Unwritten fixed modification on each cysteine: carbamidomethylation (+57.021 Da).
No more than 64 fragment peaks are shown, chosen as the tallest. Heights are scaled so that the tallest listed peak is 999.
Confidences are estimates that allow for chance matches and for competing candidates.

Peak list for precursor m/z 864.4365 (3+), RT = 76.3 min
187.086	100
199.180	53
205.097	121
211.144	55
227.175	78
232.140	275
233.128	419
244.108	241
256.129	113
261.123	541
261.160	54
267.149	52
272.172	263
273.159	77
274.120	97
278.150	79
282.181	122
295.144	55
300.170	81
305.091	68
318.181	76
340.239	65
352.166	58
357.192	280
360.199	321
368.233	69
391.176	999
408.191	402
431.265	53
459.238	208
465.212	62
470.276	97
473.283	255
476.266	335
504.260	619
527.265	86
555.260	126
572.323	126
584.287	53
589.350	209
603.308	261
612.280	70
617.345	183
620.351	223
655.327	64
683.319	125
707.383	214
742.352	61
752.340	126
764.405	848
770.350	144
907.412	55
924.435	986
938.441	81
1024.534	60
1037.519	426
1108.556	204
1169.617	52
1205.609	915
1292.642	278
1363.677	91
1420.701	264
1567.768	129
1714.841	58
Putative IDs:
#1 FGWLIPYFFGASPALCGSFIQGR (confidence 99%)
PTMs: only the fixed ones
Error: +1.8 ppm
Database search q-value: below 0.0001
Taxon: Aliivibrio salmonicida
Observed mass: 2590.288 Da
Peak annotations:
m/z 232.14: y2
m/z 360.20: y3
m/z 473.28: y4
m/z 620.35: y5
m/z 707.38: y6
m/z 764.41: y7
m/z 924.44: y8
m/z 1037.52: y9
m/z 1108.56: y10
m/z 1205.61: y11
m/z 603.31: y11^2
m/z 1292.64: y12
m/z 1363.68: y13
m/z 1420.70: y14
m/z 1567.77: y15
m/z 1714.84: y16
m/z 205.10: b2
m/z 391.18: b3
m/z 504.26: b4
m/z 617.35: b5
m/z 1024.53: b8
m/z 907.41: y8-NH3
m/z 187.09: b2-H2O
m/z 476.27: a4
m/z 589.35: a5
m/z 199.18: LI-CO internal
m/z 211.14: IP internal
m/z 227.18: LI internal
m/z 233.13: PY-CO internal
m/z 244.11: GW internal
m/z 256.13: ASP internal
m/z 261.12: PY internal
m/z 261.16: FI internal
m/z 267.15: FF-CO internal
m/z 274.12: LC internal
m/z 282.18: PAL internal
m/z 295.14: FF internal
m/z 300.17: WL internal
m/z 305.09: CGS internal
m/z 352.17: FFG internal
m/z 357.19: GWL internal
m/z 408.19: PYF internal
m/z 470.28: GWLI internal
m/z 555.26: PYFF internal
m/z 612.28: PYFFG internal
m/z 683.32: PYFFGA internal

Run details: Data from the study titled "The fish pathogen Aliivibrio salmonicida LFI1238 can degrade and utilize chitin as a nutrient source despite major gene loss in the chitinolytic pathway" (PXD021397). The biological source of the sample is Aliivibrio salmonicida LFI1238. The sample: strain: LFI1238; medium: minimal medium with 1% beta-chitin as sole carbon source; time: mid-exponential phase. Proteins were cut into peptides with trypsin. Mass spectrometer: Q Exactive. Fragmentation method: HCD.